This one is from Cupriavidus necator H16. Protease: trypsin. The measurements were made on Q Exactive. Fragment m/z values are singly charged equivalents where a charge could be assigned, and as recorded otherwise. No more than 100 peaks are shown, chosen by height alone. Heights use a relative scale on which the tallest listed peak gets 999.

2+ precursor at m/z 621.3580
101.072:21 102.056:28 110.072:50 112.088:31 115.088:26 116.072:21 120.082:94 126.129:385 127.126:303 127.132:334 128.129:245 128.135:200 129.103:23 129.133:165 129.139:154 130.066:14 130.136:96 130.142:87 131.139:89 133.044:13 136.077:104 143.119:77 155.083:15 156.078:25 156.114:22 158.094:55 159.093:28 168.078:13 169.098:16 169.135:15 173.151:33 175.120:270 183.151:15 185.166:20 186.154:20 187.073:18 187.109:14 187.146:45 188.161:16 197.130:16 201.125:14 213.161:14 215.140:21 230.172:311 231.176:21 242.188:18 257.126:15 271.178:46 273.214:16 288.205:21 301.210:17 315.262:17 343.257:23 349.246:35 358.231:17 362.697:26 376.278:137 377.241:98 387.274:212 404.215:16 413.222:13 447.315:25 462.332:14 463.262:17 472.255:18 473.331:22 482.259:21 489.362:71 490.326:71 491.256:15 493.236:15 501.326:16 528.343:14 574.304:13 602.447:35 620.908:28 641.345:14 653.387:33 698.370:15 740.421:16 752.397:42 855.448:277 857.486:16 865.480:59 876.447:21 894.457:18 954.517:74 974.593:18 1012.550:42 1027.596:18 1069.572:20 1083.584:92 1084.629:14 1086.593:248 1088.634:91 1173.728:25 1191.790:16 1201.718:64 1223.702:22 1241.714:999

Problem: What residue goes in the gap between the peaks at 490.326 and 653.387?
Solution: The spacing comes out at 163.061. That corresponds to tyrosine (Y), residue mass 163.063.

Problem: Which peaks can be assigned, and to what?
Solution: precursor 1241.71 | reporter 126.13 | reporter 127.13 | whole tag 230.17 | reporter 127.13 | b_5 855.45 | y_1 175.12 | reporter 128.13 | y_3 387.27 | reporter 128.14 | reporter 129.13 | reporter 129.14 | Y immonium 136.08 | b_1 377.24 | reporter 130.14 | F immonium 120.08 | reporter 131.14 | reporter 130.14 | b_6 954.52 | b_2 490.33 | y_7 865.48 | y_1-NH3 158.09 | y_2-NH3 271.18 | y_6 752.40 | a_1 349.25 | b_3 653.39 | R-NH3 immonium 112.09 | y_2 288.21 | whole tag 13C 231.18 | b_4 740.42 | a_2 462.33

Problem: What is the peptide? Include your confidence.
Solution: (+229.16)-FIYSDVLR
Certainty: 99%
Runners-up: n/a

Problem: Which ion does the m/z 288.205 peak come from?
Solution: m/z 288.205 is assigned as y_2, that is, the last 2 residues (LR), charge 1+.

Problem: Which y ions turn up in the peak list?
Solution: y1, y2, y3, y6 and y7.

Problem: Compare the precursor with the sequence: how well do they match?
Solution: Error in ppm: -0.3 (calculated m/z 621.3582).